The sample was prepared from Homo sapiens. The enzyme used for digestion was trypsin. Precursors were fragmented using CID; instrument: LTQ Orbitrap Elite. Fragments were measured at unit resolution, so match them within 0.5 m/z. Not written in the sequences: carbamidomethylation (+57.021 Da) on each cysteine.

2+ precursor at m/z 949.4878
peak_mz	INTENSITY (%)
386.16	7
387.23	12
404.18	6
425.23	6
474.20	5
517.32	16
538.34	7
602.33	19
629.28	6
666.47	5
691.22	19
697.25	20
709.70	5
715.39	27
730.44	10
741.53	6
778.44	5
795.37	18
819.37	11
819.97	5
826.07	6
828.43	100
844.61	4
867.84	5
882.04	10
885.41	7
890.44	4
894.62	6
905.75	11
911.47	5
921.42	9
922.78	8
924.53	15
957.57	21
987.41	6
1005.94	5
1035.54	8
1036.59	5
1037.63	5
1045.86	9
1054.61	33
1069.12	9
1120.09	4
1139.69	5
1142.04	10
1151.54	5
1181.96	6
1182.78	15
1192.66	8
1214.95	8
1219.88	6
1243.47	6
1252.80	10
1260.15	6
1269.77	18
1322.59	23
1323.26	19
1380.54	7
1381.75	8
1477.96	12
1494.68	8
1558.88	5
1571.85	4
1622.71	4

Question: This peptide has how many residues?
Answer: 16 residues long.

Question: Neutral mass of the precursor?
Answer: Multiplying (m/z − 1.00728) by 2 gives a neutral mass of 1896.961 Da.

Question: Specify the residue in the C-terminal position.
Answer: Lysine, written K.

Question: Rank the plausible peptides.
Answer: (+27.99)-TLPECSKLPNNVLQEK (confidence 0.85); alternatively something unlisted (confidence 0.15)

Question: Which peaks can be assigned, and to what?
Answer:
y14 2+	828.43
y9	1054.61
y12 2+	715.39
b8	957.57
y11	1269.77
y4	517.32
y8-NH3	924.53
y10	1182.78
y3-NH3	387.23
y6	730.44
y11-NH3	1252.80
b12	1381.75
b13	1494.68
y3-H2O	386.16
b5	629.28
y3	404.18
b10-NH3	1151.54
y13	1558.88

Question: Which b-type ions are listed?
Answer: b5, b8, b12 and b13.

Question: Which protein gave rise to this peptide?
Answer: Afamin (AFM, P43652), residues 82 to 97.

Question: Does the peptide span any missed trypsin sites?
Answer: 1, C-terminal to K7.

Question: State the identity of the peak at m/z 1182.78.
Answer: Identity of m/z 1182.78: y10 - the last 10 residues (KLPNNVLQEK), charge 1+.